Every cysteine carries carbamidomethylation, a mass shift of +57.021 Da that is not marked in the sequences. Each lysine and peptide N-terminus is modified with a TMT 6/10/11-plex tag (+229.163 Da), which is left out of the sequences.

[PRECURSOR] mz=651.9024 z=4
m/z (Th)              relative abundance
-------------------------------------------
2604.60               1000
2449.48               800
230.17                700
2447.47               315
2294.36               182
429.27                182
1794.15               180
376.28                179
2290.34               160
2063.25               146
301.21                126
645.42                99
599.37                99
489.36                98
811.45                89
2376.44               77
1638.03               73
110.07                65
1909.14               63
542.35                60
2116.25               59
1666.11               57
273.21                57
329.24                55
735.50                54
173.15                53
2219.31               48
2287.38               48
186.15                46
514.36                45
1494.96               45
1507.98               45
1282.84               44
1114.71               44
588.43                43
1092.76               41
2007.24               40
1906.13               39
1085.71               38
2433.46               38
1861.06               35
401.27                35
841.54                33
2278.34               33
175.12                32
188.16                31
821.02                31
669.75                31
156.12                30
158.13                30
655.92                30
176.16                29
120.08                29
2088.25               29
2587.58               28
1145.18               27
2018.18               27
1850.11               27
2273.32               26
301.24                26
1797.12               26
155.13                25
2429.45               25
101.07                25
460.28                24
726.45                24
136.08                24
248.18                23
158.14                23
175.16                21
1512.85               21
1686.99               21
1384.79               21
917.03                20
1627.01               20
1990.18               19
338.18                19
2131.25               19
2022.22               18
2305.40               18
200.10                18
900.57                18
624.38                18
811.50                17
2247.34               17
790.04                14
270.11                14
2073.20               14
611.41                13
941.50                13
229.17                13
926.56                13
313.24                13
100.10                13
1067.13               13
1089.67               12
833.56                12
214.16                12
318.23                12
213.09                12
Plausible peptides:
* AQLGPDESKQKFVLK, confident
Mods: only the fixed ones | Chemical formula: C108[13C]16H206N24[15N]4O31 | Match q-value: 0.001 | Protein: Histidine--tRNA ligase, cytoplasmic (HARS1, P12081) | Protein positions: 43-57 | Organism: Homo sapiens | Observed mass: 2603.580 Da | Stretches of unproven order: P5-D6, E7-K9
Marked peaks:
Imm-Q 101.07
Imm-F 120.08
intact tag 230.17
int GPD 270.11
a1 273.21
b1 301.21
y1 376.28
a2 401.27
b2 429.27
y2 489.36
a3 514.36
b3 542.35
y3 588.43
b4 599.37
y4 735.50
b6 811.45
b11-H2O(2+) 926.56
y5 1092.76
b9 1384.79
b10 1512.85
y9 1794.15
y12 2063.25
a13 2088.25
b13 2116.25
y14-NH3 2287.38
parent 2604.60

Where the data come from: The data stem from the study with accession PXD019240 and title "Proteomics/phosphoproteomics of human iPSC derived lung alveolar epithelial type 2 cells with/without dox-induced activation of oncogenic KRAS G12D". Species: Homo sapiens. Recorded for this sample: strain: iPSC line with NKX2-1 GFP and SFTPC tdTomato reporters; material: iPSC-derived alveolar epithelial type 2 cells; genotype: doxycycline-inducible KRAS G12D in AAVS1; extract: whole proteome; tmt mix: doxycycline vs vehicle. Peptides were generated by digestion with trypsin. For these measurements the instrument was Q Exactive HF-X. Fragments with a clear isotope pattern were recalculated as singly charged ions.